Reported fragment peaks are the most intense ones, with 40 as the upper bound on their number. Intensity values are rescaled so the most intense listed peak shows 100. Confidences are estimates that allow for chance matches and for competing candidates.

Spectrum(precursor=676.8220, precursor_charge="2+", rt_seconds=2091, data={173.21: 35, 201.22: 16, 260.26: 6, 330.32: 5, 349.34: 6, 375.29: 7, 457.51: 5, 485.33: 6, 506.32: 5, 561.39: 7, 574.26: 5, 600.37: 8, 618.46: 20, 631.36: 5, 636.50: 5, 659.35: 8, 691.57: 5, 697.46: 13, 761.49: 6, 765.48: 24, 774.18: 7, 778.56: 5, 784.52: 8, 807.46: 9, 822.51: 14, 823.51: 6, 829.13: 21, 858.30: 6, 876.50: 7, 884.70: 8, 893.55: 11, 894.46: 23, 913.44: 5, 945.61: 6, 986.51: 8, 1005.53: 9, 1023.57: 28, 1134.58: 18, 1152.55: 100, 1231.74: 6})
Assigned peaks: y9 = 1152.55 | a2 = 173.21 | y8 = 1023.57 | y6 = 765.48 | y7 = 894.46 | y5 = 618.46 | y9-H2O = 1134.58 | b2 = 201.22 | y8-H2O = 1005.53 | y5-H2O = 600.37 | y3 = 375.29 | y4 = 561.39 | y7-H2O = 876.50 | y2 = 260.26 | b3 = 330.32
Interpretation: TVEEEFGWDLK (99%)
Calculated monoisotopic mass: 1351.6296 Da
Mass error: -0.1 ppm
Matched intensity: 62%
Bond coverage: 8 of 10
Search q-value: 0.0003
Residues whose order the peaks leave open: T1-V2, L10-K11

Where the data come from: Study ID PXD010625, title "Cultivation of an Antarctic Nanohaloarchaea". Proteins were cut into peptides with trypsin. Note that the instrument was Orbitrap Fusion Lumos. Fragment tolerance: 0.5 m/z.